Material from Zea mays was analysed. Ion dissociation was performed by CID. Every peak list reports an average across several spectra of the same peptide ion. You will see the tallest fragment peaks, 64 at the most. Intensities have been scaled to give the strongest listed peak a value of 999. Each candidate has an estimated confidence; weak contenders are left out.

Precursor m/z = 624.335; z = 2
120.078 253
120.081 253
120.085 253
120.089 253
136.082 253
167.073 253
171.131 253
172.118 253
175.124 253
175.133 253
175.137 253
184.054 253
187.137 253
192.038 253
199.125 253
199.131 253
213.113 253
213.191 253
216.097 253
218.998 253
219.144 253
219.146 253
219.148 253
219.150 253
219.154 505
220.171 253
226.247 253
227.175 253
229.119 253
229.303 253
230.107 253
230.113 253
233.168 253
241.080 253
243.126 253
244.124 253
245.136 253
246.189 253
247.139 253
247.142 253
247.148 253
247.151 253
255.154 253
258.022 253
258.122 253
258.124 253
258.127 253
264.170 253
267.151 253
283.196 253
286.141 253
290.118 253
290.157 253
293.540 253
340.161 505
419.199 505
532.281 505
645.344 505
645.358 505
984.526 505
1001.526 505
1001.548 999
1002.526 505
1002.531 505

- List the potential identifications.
  FVQEVLLEDR 0.99

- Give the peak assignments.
    175.124 y1
  290.157 y2
  419.199 y3
  532.281 y4
  645.358 y5
  1001.526 y8
  247.142 b2
  984.526 y8-17
  219.150 a2
  120.081 imm(F)
  1002.526 y8 M+1
  1002.531 y8 M+1

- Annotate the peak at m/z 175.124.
  For m/z 175.124, the assignment is y1: the last residue (R), charge 1+.